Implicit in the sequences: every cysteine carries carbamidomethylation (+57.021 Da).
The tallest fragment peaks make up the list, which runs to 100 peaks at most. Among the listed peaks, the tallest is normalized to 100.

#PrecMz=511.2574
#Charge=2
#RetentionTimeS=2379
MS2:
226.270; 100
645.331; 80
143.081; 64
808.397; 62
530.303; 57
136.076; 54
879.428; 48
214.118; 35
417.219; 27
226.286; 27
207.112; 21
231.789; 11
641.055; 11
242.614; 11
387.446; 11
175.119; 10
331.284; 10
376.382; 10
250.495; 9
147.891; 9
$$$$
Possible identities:
1. AAAYDLGNAR, 99%
Modified residues: none; Monoisotopic mass: 1020.4989 Da; Intensity explained: 66%; Cleavages seen: 6 of 9; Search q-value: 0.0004; From protein: Leucine--tRNA ligase (CHLRE_06g293582v5, A0A2K3DQF5); Observed mass: 1020.500 Da; Order not shown by the fragments: G7-A9
Peaks accounted for: immonium Y at 136.076, b2 at 143.081, y1 at 175.119, b3 at 214.118, y4 at 417.219, y5 at 530.303, y6 at 645.331, y7 at 808.397, y8 at 879.428

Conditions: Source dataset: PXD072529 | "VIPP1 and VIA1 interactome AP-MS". Species in the dataset: Synechocystis sp. PCC 6803 and Chlamydomonas reinhardtii. Recorded for this sample: extract: co-immunoprecipitation eluate, in-gel trypsin digest. The proteins were cleaved with trypsin. Spectra were acquired by HCD fragmentation.